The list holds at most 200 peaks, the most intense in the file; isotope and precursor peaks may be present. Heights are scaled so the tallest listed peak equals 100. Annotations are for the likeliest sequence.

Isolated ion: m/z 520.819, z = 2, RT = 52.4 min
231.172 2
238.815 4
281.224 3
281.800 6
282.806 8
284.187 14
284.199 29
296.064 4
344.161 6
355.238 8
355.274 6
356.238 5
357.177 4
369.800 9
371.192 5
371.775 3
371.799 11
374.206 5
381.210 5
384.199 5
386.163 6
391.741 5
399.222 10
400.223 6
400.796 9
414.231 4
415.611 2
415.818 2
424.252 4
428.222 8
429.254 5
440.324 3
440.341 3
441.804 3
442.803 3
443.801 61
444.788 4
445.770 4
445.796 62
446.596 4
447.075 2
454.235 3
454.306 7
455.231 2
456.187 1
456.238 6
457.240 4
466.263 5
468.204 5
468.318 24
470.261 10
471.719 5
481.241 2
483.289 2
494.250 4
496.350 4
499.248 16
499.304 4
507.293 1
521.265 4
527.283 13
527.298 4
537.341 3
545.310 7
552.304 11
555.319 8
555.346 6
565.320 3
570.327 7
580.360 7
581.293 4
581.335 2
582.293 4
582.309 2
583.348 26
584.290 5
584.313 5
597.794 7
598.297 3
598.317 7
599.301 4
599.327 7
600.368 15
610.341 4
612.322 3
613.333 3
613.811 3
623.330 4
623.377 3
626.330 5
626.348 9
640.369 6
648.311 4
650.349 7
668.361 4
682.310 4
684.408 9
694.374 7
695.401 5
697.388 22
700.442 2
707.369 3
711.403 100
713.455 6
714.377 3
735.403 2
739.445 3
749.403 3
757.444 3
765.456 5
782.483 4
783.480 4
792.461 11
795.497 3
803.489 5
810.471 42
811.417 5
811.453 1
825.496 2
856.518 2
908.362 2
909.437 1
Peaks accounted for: 231.172 y2 | 757.444 y7 | 284.199 b3 | 355.238 b4 | 468.318 b5 | 583.348 b6 | 711.403 b7 | 810.471 b8 | 555.319 y5-H2O | 811.453 y8-NH3 | 694.374 b7-NH3 | 792.461 b8-H2O | 440.324 a5 | 555.346 a6 | 357.177 internal-LDQ | 371.192 internal-AALD
ID: VIAALDQVLV - confident, 99%
Mods: none
Formula: C48H85N11O14
Explained intensity: 30%
Bond coverage: 6 of 9
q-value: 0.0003
Source protein: GDP-perosamine synthase (per, Q9A9H3)
Location: 362-371
Order not fixed by the main ion series: V1-A3, L9-V10

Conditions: Derived from Caulobacter vibrioides NA1000. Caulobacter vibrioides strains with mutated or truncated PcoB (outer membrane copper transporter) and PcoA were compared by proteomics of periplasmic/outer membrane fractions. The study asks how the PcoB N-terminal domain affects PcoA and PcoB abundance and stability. The sample: strain: NA1000; medium: PYE. Digestion: trypsin. Measurements were performed with timsTOF Pro as the instrument.